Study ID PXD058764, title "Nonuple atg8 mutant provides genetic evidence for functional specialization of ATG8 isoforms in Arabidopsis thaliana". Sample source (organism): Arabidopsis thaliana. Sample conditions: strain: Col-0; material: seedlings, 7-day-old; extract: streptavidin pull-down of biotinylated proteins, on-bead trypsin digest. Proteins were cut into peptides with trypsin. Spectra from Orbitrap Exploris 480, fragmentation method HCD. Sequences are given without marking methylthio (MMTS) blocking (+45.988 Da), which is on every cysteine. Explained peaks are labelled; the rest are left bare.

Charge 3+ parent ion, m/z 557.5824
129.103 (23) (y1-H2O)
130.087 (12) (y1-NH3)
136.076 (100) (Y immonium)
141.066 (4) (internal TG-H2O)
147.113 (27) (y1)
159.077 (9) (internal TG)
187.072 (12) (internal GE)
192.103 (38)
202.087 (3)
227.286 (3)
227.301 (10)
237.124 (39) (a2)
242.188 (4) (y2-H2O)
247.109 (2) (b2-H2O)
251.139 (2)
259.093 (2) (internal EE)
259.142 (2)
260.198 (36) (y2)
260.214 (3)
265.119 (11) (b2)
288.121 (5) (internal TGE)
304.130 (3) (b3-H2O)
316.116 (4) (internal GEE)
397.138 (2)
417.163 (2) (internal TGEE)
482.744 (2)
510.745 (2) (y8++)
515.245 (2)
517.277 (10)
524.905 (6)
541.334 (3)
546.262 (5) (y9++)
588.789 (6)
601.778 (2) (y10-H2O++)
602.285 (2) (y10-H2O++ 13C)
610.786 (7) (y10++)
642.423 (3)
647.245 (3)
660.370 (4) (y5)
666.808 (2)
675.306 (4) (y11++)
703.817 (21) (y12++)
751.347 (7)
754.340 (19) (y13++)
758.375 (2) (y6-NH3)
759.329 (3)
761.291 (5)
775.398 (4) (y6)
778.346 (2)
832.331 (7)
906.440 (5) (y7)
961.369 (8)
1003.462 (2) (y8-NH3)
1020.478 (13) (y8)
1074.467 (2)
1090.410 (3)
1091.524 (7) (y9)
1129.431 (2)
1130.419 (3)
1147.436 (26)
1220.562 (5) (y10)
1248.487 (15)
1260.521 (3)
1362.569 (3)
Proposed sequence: YTGEEANMDREDIK
Certainty: 99%
PTMs: none
Molecular formula: C68H107N19O28S
Calculated mass: 1669.7254 Da
Matched intensity: 68%
Bond coverage: 11 of 13
Neutral mass: 1669.725 Da